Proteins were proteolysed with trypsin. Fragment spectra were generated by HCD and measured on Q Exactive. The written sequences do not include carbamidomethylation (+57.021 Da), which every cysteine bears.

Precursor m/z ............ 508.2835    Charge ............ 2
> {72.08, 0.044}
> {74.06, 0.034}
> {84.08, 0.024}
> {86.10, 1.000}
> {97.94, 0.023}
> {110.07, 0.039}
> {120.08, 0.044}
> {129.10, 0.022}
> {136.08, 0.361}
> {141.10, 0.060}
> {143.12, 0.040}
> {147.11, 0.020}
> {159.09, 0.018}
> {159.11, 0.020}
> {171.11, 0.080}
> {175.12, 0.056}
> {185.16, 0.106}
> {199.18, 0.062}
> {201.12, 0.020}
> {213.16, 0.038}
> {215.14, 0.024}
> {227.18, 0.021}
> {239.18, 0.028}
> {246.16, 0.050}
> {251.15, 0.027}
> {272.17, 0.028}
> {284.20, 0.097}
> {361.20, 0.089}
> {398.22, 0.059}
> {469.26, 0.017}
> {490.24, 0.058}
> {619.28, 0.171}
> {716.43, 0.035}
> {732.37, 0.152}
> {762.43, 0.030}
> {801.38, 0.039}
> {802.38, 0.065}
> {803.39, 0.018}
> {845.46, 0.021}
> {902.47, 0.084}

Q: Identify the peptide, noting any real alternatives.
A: LGLLEEWR, 99%

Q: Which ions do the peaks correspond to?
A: imm. L/I = 86.10 | y_4 = 619.28 | y_5 = 732.37 | b_3 = 284.20 | y_2 = 361.20 | y_7 = 902.47 | b_2 = 171.11 | int LL-CO = 199.18 | y_3 = 490.24 | y_1 = 175.12 | a_2 = 143.12 | int LL = 227.18 | y_6 = 845.46 | imm. W = 159.09